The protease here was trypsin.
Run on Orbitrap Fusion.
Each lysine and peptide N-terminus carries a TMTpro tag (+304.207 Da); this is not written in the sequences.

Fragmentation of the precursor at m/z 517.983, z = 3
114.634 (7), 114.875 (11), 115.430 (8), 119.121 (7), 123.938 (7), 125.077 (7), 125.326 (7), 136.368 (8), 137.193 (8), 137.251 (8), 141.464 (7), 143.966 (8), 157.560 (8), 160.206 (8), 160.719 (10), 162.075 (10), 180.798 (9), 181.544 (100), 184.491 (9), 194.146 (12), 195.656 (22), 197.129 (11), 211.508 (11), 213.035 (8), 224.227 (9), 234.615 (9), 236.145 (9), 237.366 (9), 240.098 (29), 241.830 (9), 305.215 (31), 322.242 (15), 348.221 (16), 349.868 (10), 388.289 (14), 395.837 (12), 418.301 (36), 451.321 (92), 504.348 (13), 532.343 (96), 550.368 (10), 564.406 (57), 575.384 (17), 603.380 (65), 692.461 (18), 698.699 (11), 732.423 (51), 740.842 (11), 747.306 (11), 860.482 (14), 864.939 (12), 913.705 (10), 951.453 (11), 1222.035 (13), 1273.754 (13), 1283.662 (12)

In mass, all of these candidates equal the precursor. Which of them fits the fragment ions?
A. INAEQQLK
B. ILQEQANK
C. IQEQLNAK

INAEQQLK, candidate A.

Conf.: 99%
Interpreted peaks:
intact tag 305.215
b1 418.301
y1 451.321
a2 504.348
b2 532.343
y2 564.406
a3 575.384
b3 603.380
y3 692.461
b4 732.423
b5 860.482